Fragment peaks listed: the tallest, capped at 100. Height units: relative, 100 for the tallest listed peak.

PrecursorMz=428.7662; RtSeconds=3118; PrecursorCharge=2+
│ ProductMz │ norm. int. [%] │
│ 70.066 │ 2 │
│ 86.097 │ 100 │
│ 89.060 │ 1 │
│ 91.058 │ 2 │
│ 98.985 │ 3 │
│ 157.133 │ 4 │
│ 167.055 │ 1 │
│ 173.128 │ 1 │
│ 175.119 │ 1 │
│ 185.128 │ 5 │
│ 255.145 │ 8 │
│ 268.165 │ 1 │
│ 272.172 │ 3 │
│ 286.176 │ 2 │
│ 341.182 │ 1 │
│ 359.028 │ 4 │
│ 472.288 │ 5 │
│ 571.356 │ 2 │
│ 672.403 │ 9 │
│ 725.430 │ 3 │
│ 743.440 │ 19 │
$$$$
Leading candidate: LASLLSPR
Confidence: 0.45
Competing matches: LALSSLPR (confidence 0.40)
More than one peptide fits the precursor and some of the fragments.
Neutral mass: 855.518 Da
Interpreted peaks (top candidate):
70.066  imm. P
86.097  imm. L/I
157.133  a2
175.119  y1
185.128  b2
255.145  y2-NH3
272.172  y2
472.288  y4
672.403  y6
725.430  y7-H2O
743.440  y7

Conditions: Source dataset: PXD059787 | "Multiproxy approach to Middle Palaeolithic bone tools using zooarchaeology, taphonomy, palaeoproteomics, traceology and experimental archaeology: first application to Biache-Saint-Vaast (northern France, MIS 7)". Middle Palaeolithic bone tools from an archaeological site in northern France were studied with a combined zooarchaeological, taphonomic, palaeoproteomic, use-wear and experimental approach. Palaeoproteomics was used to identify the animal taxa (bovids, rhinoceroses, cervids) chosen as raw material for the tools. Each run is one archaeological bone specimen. Proteins were cut into peptides with trypsin. Dissociation method: HCD.